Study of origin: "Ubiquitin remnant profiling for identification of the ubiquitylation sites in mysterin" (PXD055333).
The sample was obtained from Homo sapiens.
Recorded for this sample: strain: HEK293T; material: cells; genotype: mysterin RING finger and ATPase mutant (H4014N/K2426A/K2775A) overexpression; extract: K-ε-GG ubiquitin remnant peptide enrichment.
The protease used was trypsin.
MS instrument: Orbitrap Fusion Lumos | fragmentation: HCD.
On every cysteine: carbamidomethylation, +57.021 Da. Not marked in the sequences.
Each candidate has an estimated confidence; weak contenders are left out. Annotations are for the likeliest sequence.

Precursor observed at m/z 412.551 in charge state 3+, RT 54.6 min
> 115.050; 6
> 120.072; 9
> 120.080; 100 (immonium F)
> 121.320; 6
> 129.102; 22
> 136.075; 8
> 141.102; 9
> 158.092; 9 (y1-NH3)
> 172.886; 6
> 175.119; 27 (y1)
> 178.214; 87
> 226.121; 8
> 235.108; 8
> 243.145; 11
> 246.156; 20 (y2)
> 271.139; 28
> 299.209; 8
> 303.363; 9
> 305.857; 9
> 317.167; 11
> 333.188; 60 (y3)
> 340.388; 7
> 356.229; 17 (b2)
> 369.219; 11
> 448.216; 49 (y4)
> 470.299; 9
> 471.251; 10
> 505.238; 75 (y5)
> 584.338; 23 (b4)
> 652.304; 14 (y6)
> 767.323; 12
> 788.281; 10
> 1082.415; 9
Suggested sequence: LK(gg)IDFGDSAR
Chance of being right: 99%
Modified residues: a diglycine remnant of ubiquitin on K2
Formula: C53H86N16O18
Theoretical neutral mass: 1234.6306 Da
Source protein: Guanine nucleotide-binding protein G(i) subunit alpha-1 (GNAI1, P63096)
Protein positions: 91-100
Protein's organism: Homo sapiens
Measured neutral mass: 1234.631 Da
Order not fixed by the main ion series: L1-K2, I3-D4